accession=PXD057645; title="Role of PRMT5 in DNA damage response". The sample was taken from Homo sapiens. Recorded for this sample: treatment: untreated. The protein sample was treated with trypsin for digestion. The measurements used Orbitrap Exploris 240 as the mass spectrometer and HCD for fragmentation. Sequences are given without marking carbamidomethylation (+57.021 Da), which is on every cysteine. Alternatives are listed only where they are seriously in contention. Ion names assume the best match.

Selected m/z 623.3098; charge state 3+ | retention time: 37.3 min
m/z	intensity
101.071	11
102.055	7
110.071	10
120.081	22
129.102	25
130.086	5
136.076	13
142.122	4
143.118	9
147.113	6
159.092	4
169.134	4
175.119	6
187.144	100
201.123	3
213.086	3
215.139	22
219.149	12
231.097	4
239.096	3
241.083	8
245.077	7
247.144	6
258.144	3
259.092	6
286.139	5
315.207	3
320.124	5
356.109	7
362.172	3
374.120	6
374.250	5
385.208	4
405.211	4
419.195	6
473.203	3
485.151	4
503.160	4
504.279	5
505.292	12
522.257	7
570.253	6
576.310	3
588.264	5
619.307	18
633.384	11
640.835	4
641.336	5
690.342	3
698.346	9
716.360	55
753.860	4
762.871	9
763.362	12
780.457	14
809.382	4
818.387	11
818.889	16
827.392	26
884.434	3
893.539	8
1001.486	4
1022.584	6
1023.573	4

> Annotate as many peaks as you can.
147.113: y_1; 374.250: y_3; 505.292: y_4; 633.384: y_5; 780.457: y_6; 893.539: y_7; 1022.584: y_8; 576.310: y_9²⁺; 640.835: y_10²⁺; 698.346: y_11²⁺; 762.871: y_12²⁺; 827.392: y_13²⁺; 215.139: b_2; 129.102: y_1-H2O; 130.086: y_1-NH3; 201.123: y_2-NH3; 753.860: y_12-H2O²⁺; 818.387: y_13-H2O²⁺; 187.144: a_2; 231.097: int(EE-CO); 241.083: int(EE-H2O); 245.077: int(ED); 259.092: int(EE); 356.109: int(EED-H2O); 374.120: int(EED); 503.160: int(EEDE); 102.055: immonium E; 120.081: immonium F; 641.336: y_10²⁺ iso1; 818.889: y_13-H2O²⁺ iso1

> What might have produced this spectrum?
{"TLEEDEEELFKMRAK": 0.99}

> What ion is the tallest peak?
The ion at m/z 187.144 is a_2, corresponding to the first 2 residues (TL), charge 1+, minus CO.

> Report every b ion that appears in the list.
b2.

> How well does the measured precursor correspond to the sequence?
Against the calculated m/z of 623.3084, the error is +2.3 ppm.